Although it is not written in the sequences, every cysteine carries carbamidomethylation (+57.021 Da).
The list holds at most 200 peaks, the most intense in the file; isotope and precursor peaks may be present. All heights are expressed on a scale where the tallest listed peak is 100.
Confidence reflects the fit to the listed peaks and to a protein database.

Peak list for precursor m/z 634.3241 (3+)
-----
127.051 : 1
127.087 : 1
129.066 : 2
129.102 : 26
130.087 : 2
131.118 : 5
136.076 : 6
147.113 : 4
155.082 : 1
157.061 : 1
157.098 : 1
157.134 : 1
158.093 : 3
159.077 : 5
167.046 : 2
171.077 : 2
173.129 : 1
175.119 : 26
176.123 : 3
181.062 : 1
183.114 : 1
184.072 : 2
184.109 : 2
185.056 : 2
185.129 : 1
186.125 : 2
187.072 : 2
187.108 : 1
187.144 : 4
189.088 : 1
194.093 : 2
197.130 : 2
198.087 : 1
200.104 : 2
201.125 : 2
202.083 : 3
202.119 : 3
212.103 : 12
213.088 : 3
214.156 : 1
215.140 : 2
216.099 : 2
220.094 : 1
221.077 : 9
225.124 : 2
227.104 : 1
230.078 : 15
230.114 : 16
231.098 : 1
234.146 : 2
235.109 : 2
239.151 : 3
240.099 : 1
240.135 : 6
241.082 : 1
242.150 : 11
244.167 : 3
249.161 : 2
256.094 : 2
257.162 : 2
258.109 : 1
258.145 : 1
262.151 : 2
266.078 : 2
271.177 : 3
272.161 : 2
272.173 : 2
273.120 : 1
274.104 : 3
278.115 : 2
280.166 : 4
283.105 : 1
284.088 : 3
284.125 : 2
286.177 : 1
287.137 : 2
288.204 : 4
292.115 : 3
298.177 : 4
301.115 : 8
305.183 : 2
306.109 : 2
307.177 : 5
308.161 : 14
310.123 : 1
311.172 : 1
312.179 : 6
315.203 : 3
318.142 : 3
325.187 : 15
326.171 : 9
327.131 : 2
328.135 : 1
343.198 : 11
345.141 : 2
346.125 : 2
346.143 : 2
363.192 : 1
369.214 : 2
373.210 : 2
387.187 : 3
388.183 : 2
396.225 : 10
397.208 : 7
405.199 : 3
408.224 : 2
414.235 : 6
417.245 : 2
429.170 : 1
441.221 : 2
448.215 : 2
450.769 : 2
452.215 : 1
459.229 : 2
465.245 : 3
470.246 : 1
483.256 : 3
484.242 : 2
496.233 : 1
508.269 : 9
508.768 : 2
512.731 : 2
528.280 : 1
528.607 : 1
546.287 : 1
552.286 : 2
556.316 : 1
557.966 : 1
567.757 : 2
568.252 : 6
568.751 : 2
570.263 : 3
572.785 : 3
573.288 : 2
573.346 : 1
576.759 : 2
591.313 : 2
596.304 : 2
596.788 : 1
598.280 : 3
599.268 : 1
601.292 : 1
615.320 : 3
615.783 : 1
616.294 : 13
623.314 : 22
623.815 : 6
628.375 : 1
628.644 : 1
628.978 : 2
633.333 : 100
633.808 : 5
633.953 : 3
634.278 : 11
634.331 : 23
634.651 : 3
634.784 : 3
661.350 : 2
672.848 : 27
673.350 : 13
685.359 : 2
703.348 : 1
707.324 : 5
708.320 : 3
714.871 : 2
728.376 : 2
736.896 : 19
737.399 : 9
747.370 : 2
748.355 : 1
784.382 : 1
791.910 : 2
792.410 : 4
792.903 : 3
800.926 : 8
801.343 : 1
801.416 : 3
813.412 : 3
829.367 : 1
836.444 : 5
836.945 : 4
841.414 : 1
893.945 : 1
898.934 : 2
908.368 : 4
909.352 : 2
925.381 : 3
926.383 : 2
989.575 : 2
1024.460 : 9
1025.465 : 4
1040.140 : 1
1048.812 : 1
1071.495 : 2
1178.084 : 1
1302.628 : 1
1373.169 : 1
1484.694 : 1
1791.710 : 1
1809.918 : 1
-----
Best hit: NDAQKVTEGQQERLER
Chance of being right: 0.99
Mods: none | Theoretical neutral mass: 1899.9399 Da | Backbone bonds with an ion: 11 of 15 | From protein: Transcription intermediary factor 1-beta (TRIM28, Q13263) | Species: Homo sapiens | Neutral mass: 1899.950 Da | Residues the ladder does not order: G9-E12, L14-E15
Annotated peaks: 158.093 = y1-17; 175.119 = y1; 176.123 = y1 isotope; 202.083 = a2; 230.078 = b2; 273.120 = a3; 283.105 = b3-18; 284.088 = b3-17; 287.137 = y2-17; 301.115 = b3; 387.187 = int(VTEG); 417.245 = y3; 429.170 = b4; 508.269 = y8^2+; 508.768 = y8^2+ isotope; 528.280 = int(ERLE); 556.316 = y4-17; 557.966 = y14^3+; 572.785 = y9^2+; 573.288 = y9^2+ isotope; 573.346 = y4; 596.304 = y15^3+; 623.314 = y10^2+; 623.815 = y10^2+ isotope; 628.644 = prec-17^3+; 628.978 = prec-17^3+ isotope; 672.848 = y11^2+; 673.350 = y11^2+ isotope; 685.359 = y5-17; 728.376 = y12-17^2+; 736.896 = y12^2+; 737.399 = y12^2+ isotope; 792.410 = y13-17^2+; 800.926 = y13^2+; 836.444 = y14^2+; 836.945 = y14^2+ isotope

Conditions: In terms of species, the sample is from Homo sapiens. Recorded for this sample: clinical group: histologically normal; time: fetal; material: liver; extract: basic reversed-phase peptide fractionation; method: basic reversed-phase fractionation, LTQ Orbitrap Elite; fraction: 19. The fragments were produced by HCD.